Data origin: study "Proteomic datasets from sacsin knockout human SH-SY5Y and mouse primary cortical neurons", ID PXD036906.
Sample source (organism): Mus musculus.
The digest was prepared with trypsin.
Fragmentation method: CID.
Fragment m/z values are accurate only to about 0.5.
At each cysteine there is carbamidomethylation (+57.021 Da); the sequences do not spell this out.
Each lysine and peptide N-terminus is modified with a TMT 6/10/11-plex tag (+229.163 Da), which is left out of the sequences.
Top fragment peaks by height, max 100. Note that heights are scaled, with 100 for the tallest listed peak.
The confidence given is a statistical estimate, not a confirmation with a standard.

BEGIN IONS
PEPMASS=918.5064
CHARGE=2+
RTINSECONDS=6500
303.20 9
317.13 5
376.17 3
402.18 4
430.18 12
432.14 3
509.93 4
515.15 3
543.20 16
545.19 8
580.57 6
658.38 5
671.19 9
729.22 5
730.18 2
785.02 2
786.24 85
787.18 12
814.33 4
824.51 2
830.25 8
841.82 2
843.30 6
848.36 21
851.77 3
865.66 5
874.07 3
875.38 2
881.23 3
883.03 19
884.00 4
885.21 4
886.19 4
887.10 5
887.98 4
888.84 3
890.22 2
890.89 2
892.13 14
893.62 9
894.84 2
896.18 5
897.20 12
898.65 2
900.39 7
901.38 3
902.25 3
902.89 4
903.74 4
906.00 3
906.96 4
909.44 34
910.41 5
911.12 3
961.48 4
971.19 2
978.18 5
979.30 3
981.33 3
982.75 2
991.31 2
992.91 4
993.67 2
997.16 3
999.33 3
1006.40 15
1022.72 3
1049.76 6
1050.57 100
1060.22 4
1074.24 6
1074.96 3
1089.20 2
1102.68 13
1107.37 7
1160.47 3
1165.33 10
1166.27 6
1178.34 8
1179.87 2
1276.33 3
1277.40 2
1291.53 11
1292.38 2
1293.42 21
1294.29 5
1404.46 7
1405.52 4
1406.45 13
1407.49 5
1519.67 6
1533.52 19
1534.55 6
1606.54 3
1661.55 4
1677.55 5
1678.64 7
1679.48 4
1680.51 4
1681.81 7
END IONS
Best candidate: SLIQDGYTALLEQR
Confidence: very high
Competing matches: n/a
PTMs: only the fixed ones
Chemical formula: C78[13C]4H135N20[15N]O26
Monoisotopic mass: 1834.9992 Da
Mass error: -0.5 ppm
Share of listed intensity explained: 62%
Backbone bonds with an ion: 13 of 13
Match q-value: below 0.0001
Source protein: E3 ubiquitin-protein ligase TTC3 (Ttc3, O88196)
Location: 492-505
Precursor neutral mass: 1834.998 Da
Identified fragments: 1050.57 y9, 786.24 b5, 909.44 parent-H2O^2, 1293.42 y11, 1533.52 b12, 543.20 b3, 1006.40 b7, 1406.45 y12, 787.18 b5 isotope, 430.18 b2, 1291.53 b10, 1165.33 y10, 303.20 y2, 671.19 b4, 545.19 y4, 1178.34 b9, 830.25 y7, 1107.37 b8, 1404.46 b11, 1519.67 y13, 1534.55 b12 isotope, 843.30 b6, 1166.27 y10 isotope, 317.13 b1, 1407.49 y12 isotope, 1294.29 y11 isotope, 729.22 y6, 402.18 a2, 1661.55 b13, 1405.52 b11 isotope, 1276.33 y11-NH3, 515.15 a3, 1160.47 b9-H2O, 432.14 y3, 1292.38 b10 isotope, 730.18 y6 isotope, 1277.40 y11-NH3 isotope